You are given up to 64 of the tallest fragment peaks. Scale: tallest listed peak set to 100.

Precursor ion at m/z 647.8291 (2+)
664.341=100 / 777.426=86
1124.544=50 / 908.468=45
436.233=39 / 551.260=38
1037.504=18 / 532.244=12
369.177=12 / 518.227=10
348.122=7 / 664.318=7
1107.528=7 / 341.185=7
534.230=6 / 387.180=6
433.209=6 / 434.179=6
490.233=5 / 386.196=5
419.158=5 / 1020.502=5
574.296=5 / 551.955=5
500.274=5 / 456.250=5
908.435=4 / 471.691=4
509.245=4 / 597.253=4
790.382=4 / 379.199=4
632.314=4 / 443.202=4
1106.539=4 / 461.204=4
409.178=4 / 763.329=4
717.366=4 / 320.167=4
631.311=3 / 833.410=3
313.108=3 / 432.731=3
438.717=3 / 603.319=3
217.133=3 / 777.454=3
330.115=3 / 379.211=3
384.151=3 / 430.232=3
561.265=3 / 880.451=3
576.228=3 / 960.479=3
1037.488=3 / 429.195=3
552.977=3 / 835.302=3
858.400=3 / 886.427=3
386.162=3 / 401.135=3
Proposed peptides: {"AVSEMIIDGGFR": "99%"}
Modifications: none; Molecular formula: C56H91N15O18S; Theoretical neutral mass: 1293.6387 Da; Precursor mass error: +3.8 ppm; Bonds covered: 8 of 11; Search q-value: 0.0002; Observed mass: 1293.644 Da
Annotated peaks: 330.115 -> SEM-H2O internal | 348.122 -> SEM internal | 369.177 -> b4-H2O | 379.211 -> y3 | 387.180 -> b4 | 436.233 -> y4 | 461.204 -> SEMI internal | 490.233 -> a5 | 518.227 -> b5 | 534.230 -> y5-NH3 | 551.260 -> y5 | 603.319 -> a6 | 631.311 -> b6 | 664.341 -> y6 | 777.426 -> y7 | 908.468 -> y8 | 1020.502 -> y9-NH3 | 1037.504 -> y9 | 1106.539 -> y10-H2O | 1107.528 -> y10-NH3 | 1124.544 -> y10

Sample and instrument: Proteins were cut into peptides with trypsin. The spectra were recorded on timsTOF Pro.